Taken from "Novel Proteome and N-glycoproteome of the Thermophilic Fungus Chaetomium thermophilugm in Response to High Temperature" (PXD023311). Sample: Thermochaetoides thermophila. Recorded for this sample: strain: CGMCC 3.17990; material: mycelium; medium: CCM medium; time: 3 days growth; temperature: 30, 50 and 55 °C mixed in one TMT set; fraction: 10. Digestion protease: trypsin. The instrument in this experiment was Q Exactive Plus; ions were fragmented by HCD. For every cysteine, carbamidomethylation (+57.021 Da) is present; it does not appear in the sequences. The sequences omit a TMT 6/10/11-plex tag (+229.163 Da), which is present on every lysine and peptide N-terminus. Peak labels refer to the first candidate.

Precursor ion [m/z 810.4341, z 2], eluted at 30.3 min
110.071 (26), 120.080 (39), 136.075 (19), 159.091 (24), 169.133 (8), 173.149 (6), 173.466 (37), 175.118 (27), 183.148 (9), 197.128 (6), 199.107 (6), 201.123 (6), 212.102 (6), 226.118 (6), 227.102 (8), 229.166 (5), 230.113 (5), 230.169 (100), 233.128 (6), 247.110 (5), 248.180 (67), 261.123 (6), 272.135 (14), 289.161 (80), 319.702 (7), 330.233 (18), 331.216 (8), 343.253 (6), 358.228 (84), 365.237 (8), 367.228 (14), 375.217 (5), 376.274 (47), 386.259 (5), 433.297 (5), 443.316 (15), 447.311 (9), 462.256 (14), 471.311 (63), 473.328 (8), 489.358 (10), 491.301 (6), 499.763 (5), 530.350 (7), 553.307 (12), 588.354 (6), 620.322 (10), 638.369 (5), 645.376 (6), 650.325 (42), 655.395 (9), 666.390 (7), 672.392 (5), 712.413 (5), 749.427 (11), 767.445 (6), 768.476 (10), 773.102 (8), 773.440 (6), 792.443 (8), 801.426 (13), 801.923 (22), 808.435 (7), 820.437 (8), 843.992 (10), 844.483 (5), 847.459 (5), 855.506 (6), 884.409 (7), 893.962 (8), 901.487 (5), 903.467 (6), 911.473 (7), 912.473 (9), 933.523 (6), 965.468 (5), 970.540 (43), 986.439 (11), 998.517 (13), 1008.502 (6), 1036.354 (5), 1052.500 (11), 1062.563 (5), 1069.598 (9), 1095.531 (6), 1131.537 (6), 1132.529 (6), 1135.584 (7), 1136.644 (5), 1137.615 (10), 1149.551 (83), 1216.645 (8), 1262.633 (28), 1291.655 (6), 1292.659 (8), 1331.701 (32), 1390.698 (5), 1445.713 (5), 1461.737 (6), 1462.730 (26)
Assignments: 175.118 (y(1) +R), 289.161 (y(2) +N), 650.325 (y(5) +VFD), 965.468 (y(8) +LSD), 1052.500 (y(9) +S), 1149.551 (y(10) +P), 1262.633 (y(11) +L), 358.228 (b(1) +Q), 471.311 (b(2) +L), 655.395 (b(4) +PS), 768.476 (b(5) +L), 855.506 (b(6) +S), 970.540 (b(7) +D), 1069.598 (b(8) +V), 1331.701 (b(10) +FD), 272.135 (y(2)-NH3), 1131.537 (y(10)-H2O), 1132.529 (y(10)-NH3), 638.369 (b(4)-NH3), 330.233 (a(1)), 443.316 (a(2)), 801.426 (p-H2O^2), 801.923 (p-NH3^2), 201.123 (SL internal), 120.080 (imm F), 230.169 (cleaved tag)
Top candidate: QLPSLSDVFDNR (confident, 99%)
Modified residues: only the fixed ones
Chemical formula: C68[13C]4H115N18[15N]O23
Mass error: +1.2 ppm
From protein: HMG box domain-containing protein (CTHT_0053790, G0SBJ4)
Location: 334-345
Organism: Chaetomium thermophilum
Measured neutral mass: 1618.854 Da